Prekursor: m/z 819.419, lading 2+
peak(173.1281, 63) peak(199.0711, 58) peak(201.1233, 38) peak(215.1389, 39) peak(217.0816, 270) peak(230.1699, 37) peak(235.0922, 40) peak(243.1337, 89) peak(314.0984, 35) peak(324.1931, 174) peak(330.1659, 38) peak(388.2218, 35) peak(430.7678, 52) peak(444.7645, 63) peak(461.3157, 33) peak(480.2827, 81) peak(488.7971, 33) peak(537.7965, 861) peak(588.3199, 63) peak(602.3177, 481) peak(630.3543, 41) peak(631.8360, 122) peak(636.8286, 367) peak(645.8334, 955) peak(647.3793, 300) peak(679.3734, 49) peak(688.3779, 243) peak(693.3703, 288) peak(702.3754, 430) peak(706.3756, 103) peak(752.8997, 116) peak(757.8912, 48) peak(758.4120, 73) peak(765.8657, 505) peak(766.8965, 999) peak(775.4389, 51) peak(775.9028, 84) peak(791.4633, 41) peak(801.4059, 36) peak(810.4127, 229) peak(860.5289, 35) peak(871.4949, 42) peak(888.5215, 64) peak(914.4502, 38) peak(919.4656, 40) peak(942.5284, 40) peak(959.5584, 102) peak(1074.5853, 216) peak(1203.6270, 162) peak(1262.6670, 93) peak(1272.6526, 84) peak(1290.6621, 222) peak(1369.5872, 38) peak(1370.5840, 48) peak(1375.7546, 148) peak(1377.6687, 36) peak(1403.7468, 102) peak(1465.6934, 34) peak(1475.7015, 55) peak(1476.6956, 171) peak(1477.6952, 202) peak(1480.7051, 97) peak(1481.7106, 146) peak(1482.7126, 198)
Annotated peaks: internal SL-CO 173.1281 | internal SL 201.1233 | internal LE-CO 215.1389 | y2-H2O 217.0816 | y2 235.0922 | internal LE 243.1337 | y3-H2O 330.1659 | b1 461.3157 | b6++ 480.2827 | b7++ 537.7965 | b8++ 602.3177 | b3-NH3 630.3543 | b9-H2O++ 636.8286 | b9++ 645.8334 | b3 647.3793 | b10-H2O++ 693.3703 | b10++ 702.3754 | b11-H2O++ 757.8912 | b4-NH3 758.4120 | b11++ 766.8965 | b4 775.4389 | parent-H2O++ 810.4127 | a5 860.5289 | b5-NH3 871.4949 | b5 888.5215 | b6-NH3 942.5284 | b6 959.5584 | b7 1074.5853 | b8 1203.6270 | a9 1262.6670 | b9-H2O 1272.6526 | b9 1290.6621 | a10 1375.7546 | b10 1403.7468
Ranking:
* (tmtpro)-RADQLADESLES (confidence 0.99)
Elemental formula: C61[13C]7H113N17[15N]2O27 | Calculated monoisotopic mass: 1636.8229 Da | Explained intensity: 71% | Bonds covered: 10 of 11 | Protein match: Synaptosomal-associated protein 25 (Snap25, P60879) | Residues: 17-28 | Residues whose order the peaks leave open: A2-D3

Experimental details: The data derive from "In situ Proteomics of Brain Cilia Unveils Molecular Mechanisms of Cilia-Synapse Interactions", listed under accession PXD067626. The sample under study is from Mus musculus. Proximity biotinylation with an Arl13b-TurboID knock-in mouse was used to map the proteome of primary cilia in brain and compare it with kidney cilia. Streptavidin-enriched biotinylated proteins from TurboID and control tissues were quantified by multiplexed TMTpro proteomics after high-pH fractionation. Experimental condition: extract: streptavidin-enriched biotinylated proteins; fraction: fraction 1. Cleavage enzyme: trypsin. Fragmentation: HCD.